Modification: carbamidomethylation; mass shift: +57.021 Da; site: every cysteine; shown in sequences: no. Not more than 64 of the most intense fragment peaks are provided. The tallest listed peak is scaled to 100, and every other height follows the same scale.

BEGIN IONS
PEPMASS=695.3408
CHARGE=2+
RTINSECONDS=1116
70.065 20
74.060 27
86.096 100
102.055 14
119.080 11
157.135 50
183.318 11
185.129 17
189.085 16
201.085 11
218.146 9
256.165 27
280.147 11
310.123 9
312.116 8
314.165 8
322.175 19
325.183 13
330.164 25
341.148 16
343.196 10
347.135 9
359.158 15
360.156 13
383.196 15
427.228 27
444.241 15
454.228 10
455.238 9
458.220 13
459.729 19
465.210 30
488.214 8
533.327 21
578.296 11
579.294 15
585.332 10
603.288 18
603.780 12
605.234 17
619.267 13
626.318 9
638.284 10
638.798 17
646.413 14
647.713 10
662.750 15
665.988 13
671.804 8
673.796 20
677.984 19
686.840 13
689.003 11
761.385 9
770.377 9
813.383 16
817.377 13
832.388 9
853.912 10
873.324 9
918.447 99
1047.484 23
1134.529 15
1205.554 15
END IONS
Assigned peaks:
m/z 86.096: L/I immonium
m/z 918.447: y(8)
m/z 157.135: a(2)
m/z 465.210: y(4)
m/z 74.060: T immonium
m/z 256.165: b(3)
m/z 1047.484: y(9)
m/z 70.065: P immonium
m/z 459.729: y(8)^2
m/z 603.288: y(11)^2
m/z 185.129: b(2)
m/z 638.798: y(12)^2
m/z 1205.554: y(11)
m/z 1134.529: y(10)
m/z 359.158: int AASE
m/z 102.055: E immonium
m/z 686.840: prec-NH3^2
m/z 325.183: b(4)-H2O
m/z 578.296: y(5)
m/z 454.228: b(5)-H2O
m/z 343.196: b(4)
m/z 347.135: y(3)-NH3
m/z 626.318: b(7)
Best candidate: LAASEPGWLTCGK (prob. 99%)
Modifications: only the fixed ones; Calculated mass: 1388.6758 Da; Mass error: -6.3 ppm; Intensity explained: 52%; Protein's organism: Equus caballus; Order not fixed by the main ion series: P6-G7, T10-K13

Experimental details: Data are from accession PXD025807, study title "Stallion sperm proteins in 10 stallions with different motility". Sample source (organism): Equus caballus. Experimental condition: material: spermatozoa; method: reversed-phase UHPLC, positive ESI, Q-TOF, auto MS/MS, label-free. Peptides were produced with trypsin as the protease. The spectra were recorded with CID fragmentation.